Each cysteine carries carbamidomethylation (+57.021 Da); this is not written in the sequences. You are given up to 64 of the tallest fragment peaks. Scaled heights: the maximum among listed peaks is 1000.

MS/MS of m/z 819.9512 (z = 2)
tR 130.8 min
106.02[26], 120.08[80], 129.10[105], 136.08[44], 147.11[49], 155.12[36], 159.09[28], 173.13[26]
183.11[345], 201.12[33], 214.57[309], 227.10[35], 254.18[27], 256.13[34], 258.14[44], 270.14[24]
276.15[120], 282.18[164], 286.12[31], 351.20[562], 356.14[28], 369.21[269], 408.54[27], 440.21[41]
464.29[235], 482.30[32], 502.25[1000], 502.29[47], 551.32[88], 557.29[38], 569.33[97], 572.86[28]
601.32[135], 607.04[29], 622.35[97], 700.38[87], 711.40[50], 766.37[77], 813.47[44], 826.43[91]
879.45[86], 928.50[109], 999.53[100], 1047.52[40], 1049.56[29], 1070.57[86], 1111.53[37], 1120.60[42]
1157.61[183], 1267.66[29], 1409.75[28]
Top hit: [Delta:H(2)C(2)]-VGVSISAADIVVPEEK (90%)
Mods: an acetaldehyde adduct on the N-terminus; Mass error: +0.1 ppm; Protein: DNA-directed RNA polymerase subunit beta' (rpoC, B9L7J7); Location: 626-641
Interpreted peaks: 129.10 (y1-H2O), 147.11 (y1), 155.12 (a2), 173.13 (internal SI-CO), 183.11 (b2), 201.12 (internal SI), 227.10 (internal PE), 254.18 (a3), 258.14 (y2-H2O), 276.15 (y2), 282.18 (b3), 351.20 (b4-H2O), 356.14 (internal PEE), 369.21 (b4), 464.29 (b5-H2O), 482.30 (b5), 502.25 (y4), 551.32 (b6-H2O), 569.33 (b6), 601.32 (y5), 622.35 (b7-H2O), 700.38 (y6), 711.40 (b8), 813.47 (y7), 826.43 (b9), 928.50 (y8), 999.53 (y9), 1070.57 (y10), 1157.61 (y11)

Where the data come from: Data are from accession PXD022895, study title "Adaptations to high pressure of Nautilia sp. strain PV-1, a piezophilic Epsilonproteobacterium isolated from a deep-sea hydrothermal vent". Source organism: Nautilia sp. PV-1. Recorded for this sample: strain: PV-1; material: cells; genome: NZ_CP026530. The peptides come from proteins digested with trypsin. Spectrometer: Q Exactive HF.